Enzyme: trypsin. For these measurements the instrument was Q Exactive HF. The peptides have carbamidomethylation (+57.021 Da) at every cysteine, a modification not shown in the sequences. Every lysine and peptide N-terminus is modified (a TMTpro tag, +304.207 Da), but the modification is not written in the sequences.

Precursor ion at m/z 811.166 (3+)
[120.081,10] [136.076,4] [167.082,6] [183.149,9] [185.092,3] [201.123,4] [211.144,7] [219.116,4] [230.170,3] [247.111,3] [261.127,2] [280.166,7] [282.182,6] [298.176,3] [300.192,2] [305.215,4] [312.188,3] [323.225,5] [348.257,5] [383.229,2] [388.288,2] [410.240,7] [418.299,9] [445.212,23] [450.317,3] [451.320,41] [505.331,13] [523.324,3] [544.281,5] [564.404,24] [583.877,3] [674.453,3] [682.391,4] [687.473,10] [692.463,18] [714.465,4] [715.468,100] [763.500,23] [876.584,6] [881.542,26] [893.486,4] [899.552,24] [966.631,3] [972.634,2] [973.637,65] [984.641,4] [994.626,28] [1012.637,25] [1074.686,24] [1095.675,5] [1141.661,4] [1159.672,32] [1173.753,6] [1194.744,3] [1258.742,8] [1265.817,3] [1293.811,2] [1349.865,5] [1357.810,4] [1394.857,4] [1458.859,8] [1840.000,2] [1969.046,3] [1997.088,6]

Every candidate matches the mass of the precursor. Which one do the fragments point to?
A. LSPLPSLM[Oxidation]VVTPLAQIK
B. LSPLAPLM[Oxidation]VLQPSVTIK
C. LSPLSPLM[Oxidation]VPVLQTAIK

A = LSPLPSLM[Oxidation]VVTPLAQIK. The counts of b and y ions that match are 17 for A, 5 for B and 10 for C.

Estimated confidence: high
Assignments:
  167.082 internal SP-H2O
  183.149 internal PL-CO
  185.092 internal SP
  201.123 internal SL
  211.144 internal PL
  219.116 internal M[Oxidation]V-CO
  247.111 internal M[Oxidation]V
  261.127 internal LM[Oxidation]
  280.166 internal SPL-H2O
  282.182 internal PLA
  298.176 internal SPL
  300.192 internal VVT
  305.215 intact tag
  383.229 internal TPLA
  410.240 internal PLAQ
  418.299 b(1)
  445.212 internal PSLM[Oxidation]
  451.320 y(1)
  505.331 b(2)
  523.324 internal PLAQI
  544.281 internal PSLM[Oxidation]V
  564.404 y(2)
  674.453 y(3)-H2O
  687.473 a(4)
  692.463 y(3)
  715.468 b(4)
  763.500 y(4)
  876.584 y(5)
  881.542 b(6)-H2O
  899.552 b(6)
  973.637 y(6)
  984.641 a(7)
  994.626 b(7)-H2O
  1012.637 b(7)
  1074.686 y(7)
  1095.675 b(8)-CH4SO
  1141.661 b(8)-H2O
  1159.672 b(8)
  1173.753 y(8)
  1194.744 b(9)-CH4SO
  1258.742 b(9)
  1293.811 b(10)-CH4SO
  1357.810 b(10)
  1394.857 b(11)-CH4SO
  1458.859 b(11)